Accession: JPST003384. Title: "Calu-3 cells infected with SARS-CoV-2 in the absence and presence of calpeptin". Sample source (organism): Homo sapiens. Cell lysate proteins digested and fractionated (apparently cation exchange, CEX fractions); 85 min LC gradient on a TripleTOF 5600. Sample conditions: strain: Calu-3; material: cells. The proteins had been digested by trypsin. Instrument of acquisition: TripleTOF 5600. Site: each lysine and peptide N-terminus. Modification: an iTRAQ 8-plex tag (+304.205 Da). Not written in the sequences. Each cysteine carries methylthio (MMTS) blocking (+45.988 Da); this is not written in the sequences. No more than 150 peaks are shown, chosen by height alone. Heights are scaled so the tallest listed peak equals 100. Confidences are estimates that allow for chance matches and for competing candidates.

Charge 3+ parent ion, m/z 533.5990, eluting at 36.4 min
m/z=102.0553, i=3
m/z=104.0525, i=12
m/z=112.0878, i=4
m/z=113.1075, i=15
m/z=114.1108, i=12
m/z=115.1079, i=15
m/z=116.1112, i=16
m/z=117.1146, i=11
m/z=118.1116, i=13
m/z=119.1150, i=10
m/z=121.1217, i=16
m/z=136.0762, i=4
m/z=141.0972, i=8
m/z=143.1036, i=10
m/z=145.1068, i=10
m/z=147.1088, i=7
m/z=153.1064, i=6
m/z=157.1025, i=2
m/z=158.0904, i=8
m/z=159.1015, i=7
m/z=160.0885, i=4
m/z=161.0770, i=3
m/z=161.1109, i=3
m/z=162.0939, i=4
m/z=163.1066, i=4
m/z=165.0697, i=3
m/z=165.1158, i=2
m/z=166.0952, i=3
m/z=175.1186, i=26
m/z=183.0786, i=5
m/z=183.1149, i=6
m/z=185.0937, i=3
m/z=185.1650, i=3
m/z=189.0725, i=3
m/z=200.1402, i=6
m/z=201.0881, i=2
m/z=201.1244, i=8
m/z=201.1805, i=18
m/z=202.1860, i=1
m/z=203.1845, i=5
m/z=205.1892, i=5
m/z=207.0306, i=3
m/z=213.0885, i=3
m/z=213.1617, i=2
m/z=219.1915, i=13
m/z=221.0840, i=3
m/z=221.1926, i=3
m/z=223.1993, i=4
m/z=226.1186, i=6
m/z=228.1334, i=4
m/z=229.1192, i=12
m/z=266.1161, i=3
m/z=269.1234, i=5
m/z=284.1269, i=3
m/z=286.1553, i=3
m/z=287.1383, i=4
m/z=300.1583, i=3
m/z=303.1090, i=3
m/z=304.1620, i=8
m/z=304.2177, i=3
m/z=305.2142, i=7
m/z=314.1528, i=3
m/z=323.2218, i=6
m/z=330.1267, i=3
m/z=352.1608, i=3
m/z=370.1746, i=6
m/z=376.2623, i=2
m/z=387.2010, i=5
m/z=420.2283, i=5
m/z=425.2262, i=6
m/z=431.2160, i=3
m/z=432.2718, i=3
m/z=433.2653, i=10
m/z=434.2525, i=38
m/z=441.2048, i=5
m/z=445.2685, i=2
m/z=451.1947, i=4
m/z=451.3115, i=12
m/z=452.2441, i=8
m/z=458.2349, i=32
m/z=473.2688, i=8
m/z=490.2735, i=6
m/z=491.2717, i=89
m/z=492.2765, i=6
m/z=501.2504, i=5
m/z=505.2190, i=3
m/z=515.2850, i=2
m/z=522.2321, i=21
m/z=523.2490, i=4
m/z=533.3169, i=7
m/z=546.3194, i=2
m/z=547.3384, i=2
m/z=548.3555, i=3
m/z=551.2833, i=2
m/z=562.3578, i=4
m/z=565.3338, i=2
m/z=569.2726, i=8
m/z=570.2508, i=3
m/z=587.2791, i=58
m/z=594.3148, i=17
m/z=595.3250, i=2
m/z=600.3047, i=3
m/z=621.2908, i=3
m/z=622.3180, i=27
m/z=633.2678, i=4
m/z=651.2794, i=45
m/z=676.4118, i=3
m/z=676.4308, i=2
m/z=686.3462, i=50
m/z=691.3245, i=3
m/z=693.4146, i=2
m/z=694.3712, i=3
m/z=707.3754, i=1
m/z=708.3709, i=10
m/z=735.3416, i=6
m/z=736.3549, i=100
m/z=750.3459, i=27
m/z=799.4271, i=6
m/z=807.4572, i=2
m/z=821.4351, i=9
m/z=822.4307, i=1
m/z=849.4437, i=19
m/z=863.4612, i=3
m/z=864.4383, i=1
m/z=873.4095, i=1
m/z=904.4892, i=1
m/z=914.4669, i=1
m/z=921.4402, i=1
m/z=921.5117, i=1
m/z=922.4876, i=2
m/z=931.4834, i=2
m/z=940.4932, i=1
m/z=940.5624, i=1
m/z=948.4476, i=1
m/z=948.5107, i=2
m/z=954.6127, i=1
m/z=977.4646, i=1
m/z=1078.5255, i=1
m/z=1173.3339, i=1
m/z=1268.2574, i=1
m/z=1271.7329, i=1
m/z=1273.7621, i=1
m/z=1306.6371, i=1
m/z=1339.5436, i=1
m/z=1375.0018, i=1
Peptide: EGMNIVEAM(ox)ER (prob. 99%)
PTMs: oxidation on M9 | Explained intensity: 68% | Cleavages seen: 10 of 10 | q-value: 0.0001 | Protein match: Peptidyl-prolyl cis-trans isomerase A (PPIA, P62937) | Residues: 134-144 | Neutral mass: 1597.775 Da
Annotation: {"102.0553": "immonium E", "104.0525": "immonium M", "112.0878": "immonium R-NH3", "113.1075": "reporter ion", "114.1108": "reporter ion", "115.1079": "reporter ion", "116.1112": "reporter ion", "117.1146": "reporter ion", "118.1116": "reporter ion", "119.1150": "reporter ion", "121.1217": "reporter ion", "158.0904": "y1-NH3", "175.1186": "y1", "200.1402": "NI-CO internal", "201.0881": "EA internal", "201.1244": "VE-CO internal", "228.1334": "NI internal", "229.1192": "VE internal", "286.1553": "y2-H2O", "287.1383": "y2-NH3", "303.1090": "GMN internal", "304.1620": "y2", "305.2142": "tag ion", "370.1746": "y9^3", "387.2010": "y3-CH4SO", "434.2525": "b1", "451.1947": "y3", "458.2349": "y4-CH4SO", "473.2688": "b2-H2O", "491.2717": "b2", "492.2765": "b2 13C", "522.2321": "y4", "587.2791": "y5-CH4SO", "594.3148": "a3", "622.3180": "b3", "633.2678": "y5-H2O", "651.2794": "y5", "686.3462": "y6-CH4SO", "736.3549": "b4", "750.3459": "y6", "799.4271": "y7-CH4SO", "849.4437": "b5", "931.4834": "b6-NH3", "948.5107": "b6", "977.4646": "y8"}